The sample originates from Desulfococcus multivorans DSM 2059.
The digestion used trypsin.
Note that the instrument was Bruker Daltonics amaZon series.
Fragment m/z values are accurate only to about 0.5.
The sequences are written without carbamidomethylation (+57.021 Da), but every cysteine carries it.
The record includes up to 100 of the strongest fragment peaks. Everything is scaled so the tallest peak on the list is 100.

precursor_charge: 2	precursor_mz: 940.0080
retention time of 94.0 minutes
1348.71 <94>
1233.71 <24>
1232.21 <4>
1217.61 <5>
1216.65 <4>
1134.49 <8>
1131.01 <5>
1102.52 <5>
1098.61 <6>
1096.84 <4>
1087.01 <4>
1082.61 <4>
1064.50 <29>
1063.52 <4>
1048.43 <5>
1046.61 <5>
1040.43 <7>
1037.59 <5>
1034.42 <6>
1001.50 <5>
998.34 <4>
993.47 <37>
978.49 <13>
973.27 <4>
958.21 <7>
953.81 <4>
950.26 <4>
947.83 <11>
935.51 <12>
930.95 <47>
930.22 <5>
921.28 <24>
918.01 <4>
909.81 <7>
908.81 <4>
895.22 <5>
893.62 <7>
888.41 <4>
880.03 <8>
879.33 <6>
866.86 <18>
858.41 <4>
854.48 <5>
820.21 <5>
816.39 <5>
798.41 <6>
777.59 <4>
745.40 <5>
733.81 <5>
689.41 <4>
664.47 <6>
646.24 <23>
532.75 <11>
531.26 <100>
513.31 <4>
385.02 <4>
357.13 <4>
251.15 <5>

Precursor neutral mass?
Neutral mass: 1878.001 Da; formula: (m/z − 1.00728) × 2.

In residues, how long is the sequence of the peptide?
Length: 18 residues.

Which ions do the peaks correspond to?
b2 251.15, y5-H2O 513.31, y5 531.26, b10²⁺ 532.75, y6 or b6-H2O 646.24, b6 664.47, y7 745.40, y8-H2O 798.41, y8 816.39, b17²⁺ 866.86, prec-H2O²⁺ 930.95, b9 935.51, y10 1001.50, b10-NH3 1046.61, b10 1063.52, y11 1102.52, b11 1134.49, b12-NH3 1216.65, b12 1233.71, b13 1348.71

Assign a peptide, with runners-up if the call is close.
IHAENVLTGQAVDPGMVK (0.99)

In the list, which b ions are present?
b2, b6, b9, b10, b11, b12, b13 and b17.

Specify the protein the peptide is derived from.
NADH:flavin oxidoreductase/NADH oxidase (dsmv_1144, S7VBX6), residues 437 to 454.